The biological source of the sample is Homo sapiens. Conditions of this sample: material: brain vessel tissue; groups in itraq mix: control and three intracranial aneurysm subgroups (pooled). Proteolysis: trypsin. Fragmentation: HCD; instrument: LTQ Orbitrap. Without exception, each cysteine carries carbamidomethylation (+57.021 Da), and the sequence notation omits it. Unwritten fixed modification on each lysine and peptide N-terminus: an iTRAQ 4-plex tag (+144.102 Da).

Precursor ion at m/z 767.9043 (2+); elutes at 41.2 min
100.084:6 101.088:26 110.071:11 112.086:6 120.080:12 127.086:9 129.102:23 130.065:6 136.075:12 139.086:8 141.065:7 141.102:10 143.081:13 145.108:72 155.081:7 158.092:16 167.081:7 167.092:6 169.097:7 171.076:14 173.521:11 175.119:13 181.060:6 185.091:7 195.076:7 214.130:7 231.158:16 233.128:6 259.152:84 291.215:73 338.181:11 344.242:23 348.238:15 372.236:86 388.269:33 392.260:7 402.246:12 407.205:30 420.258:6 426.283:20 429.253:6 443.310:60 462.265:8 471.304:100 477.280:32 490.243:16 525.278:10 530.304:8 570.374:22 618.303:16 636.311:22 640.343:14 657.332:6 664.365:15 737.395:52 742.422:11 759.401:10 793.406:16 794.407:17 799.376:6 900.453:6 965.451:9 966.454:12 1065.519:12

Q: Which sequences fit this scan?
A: NLVVGDETTSSLR
Estimated confidence: 0.90
Could also be: none

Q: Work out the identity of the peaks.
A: 175.119 [y1], 462.265 [y4], 664.365 [y6], 793.406 [y7], 965.451 [y9], 259.152 [b1], 372.236 [b2], 471.304 [b3], 570.374 [b4], 742.422 [b6], 158.092 [y1-NH3], 231.158 [a1], 344.242 [a2], 443.310 [a3], 759.401 [precursor-NH3++], 112.086 [immonium R-NH3], 145.108 [tag ion]

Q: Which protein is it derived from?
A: Collagen alpha-1(XIV) chain (COL14A1, Q05707), residues 740 to 752.